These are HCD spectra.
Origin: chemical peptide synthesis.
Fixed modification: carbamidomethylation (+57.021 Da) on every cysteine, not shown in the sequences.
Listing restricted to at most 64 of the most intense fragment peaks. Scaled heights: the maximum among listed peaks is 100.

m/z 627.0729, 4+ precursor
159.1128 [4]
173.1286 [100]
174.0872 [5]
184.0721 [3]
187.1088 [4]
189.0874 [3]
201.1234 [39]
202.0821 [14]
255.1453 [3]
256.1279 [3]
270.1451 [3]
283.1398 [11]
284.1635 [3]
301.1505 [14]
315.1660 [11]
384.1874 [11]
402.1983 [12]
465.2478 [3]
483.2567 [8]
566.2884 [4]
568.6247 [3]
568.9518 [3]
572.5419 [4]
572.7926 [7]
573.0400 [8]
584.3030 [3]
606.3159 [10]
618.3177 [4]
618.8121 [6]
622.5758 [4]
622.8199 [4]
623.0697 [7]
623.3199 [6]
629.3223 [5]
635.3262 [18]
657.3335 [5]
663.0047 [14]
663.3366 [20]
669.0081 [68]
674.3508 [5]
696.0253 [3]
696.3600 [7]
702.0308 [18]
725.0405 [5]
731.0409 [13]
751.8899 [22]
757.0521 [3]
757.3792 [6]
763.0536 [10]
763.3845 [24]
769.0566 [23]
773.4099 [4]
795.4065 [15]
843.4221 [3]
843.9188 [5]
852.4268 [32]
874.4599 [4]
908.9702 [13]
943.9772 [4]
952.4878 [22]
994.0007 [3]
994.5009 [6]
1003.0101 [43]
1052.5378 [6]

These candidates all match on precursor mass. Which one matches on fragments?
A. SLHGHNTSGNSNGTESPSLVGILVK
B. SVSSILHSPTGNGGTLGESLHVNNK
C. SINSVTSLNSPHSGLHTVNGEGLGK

C
Count of matched b and y ions: 2 for A, 3 for B and 21 for C.

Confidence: 99%
Peak annotations: 173.13: a2, 669.01: y20+++, 1003.01: y20++, 201.12: b2, 852.43: y17++, 769.06: y23+++, 952.49: y19++, 751.89: y15++, 702.03: y21+++, 635.33: y19+++, 795.41: y16++, 202.08: NS internal, 301.15: NSV internal, 731.04: y22+++, 908.97: y18++, 402.20: b4, 384.19: b4-H2O, 283.14: NSV-H2O internal, 315.17: b3, 606.32: y18+++, 483.26: b5-H2O, 623.07: parent-NH3++++ iso1, 1052.54: y21++, 623.32: parent-NH3++++ iso2, 994.50: y10-NH3, 174.09: NS-CO internal, 843.92: y17-NH3++, 674.35: y7, 874.46: y9, 622.58: parent-H2O++++, 622.82: parent-NH3++++, 943.98: y19-NH3++, 159.11: y3++, 773.41: y8, 187.11: y2-NH3, 994.00: y20-H2O++, 843.42: y17-H2O++, 189.09: TS internal, 584.30: b6-H2O, 184.07: NS-H2O internal, 568.62: y17+++